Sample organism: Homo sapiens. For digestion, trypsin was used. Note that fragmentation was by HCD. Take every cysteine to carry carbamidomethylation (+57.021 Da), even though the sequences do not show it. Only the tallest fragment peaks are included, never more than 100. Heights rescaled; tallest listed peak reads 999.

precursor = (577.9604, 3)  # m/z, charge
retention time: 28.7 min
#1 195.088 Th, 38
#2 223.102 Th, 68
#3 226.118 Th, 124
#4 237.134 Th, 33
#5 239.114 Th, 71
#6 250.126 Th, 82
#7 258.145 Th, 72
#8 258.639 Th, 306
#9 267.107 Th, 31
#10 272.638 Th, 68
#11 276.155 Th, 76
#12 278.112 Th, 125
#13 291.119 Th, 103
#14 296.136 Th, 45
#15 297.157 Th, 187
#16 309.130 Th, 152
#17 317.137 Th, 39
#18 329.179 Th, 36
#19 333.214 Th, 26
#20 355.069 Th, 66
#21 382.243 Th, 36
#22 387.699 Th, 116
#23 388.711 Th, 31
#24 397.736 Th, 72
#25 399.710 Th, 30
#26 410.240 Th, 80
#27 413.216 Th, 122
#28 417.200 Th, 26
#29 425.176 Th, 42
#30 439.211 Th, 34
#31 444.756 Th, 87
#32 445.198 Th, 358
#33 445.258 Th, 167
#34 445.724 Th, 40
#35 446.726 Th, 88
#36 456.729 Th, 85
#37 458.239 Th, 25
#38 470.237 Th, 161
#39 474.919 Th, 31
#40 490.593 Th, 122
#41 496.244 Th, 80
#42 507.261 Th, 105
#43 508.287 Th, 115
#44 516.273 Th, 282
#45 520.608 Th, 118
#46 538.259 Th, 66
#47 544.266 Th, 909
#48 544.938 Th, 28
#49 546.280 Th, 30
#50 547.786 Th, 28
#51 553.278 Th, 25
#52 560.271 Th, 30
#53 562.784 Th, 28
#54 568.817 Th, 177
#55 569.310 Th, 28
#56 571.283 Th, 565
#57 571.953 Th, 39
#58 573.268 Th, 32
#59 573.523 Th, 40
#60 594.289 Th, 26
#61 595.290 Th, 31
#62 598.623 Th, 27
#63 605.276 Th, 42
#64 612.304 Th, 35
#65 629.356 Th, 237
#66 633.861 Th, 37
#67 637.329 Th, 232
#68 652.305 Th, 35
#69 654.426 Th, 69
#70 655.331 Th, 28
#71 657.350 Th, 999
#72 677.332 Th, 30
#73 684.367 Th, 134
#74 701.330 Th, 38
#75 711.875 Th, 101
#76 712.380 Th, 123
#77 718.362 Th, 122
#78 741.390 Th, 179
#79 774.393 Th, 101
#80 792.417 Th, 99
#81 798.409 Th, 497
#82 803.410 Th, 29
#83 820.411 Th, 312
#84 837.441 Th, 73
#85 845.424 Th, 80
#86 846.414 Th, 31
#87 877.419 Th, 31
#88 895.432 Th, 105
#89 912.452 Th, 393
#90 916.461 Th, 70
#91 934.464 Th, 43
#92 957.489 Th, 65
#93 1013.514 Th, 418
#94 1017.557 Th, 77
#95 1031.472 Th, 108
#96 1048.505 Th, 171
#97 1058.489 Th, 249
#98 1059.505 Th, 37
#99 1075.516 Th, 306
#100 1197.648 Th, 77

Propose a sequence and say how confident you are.
1. RCQVIYNGGITGHEK: near certain

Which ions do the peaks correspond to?
195.09 = GH internal, 223.10 = b(3)^2+, 239.11 = HE-CO internal, 258.15 = y(2)-H2O, 267.11 = HE internal, 272.64 = b(4)^2+, 276.16 = y(2), 278.11 = YN internal, 296.14 = TGH internal, 317.14 = b(2), 329.18 = b(5)^2+, 399.71 = y(8)^2+, 413.22 = y(3), 417.20 = a(3), 425.18 = TGHE internal, 445.20 = b(3), 456.73 = y(9)^2+, 470.24 = y(4), 496.24 = b(8)^2+, 516.27 = a(4), 538.26 = y(10)^2+, 544.27 = b(4), 553.28 = y(5)-H2O, 571.28 = y(5), 571.95 = precursor-H2O^3+, 629.36 = a(5), 657.35 = b(5), 684.37 = y(6), 741.39 = y(7), 792.42 = a(6), 798.41 = y(8), 820.41 = b(6), 895.43 = y(9)-NH3, 912.45 = y(9), 934.46 = b(7), 1031.47 = b(9)-NH3, 1048.51 = b(9), 1058.49 = y(10)-NH3, 1075.52 = y(10)

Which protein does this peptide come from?
Arsenite methyltransferase (AS3MT, Q9HBK9), residues 270 to 284.

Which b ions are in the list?
b2, b3, b4, b5, b6, b7, b8 and b9.